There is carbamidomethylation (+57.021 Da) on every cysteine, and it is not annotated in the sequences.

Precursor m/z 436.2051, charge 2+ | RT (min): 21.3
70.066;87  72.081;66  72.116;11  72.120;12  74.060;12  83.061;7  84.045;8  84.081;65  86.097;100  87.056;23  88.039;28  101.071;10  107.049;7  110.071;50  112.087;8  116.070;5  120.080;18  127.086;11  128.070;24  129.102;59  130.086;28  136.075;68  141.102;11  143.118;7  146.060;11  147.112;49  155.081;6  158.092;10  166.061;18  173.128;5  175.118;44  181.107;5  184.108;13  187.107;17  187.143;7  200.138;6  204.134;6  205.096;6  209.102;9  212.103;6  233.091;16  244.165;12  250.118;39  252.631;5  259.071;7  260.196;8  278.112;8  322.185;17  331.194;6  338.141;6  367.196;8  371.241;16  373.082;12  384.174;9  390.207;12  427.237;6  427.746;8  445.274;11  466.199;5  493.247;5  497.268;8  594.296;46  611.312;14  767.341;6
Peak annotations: 175.118 = y1+; 390.207 = y3+; 594.296 = y5+; 278.112 = b2+; 158.092 = y1-NH3+; 87.056 = a1+; 250.118 = a2+; 84.045 = Imm-Q-NH3; 101.071 = Imm-Q; 112.087 = Imm-R-NH3; 120.080 = Imm-F; 136.075 = Imm-Y
Putative IDs:
1. NYGFSQR (75%)
Precursor neutral mass: 870.396 Da

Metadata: The biological source of the sample is Nitrospira moscoviensis. Recorded for this sample: run type: fraction series; strain: M-1; genome: NZ_CP011801.1; material: cells; medium: NOB mineral salts medium with nitrite; setting: membrane bioreactor, steady state; extract: soluble protein fraction, high pH reversed-phase fractionated; fraction: high pH fraction 3. Peptides were produced with trypsin as the protease. Note that the instrument was Q Exactive.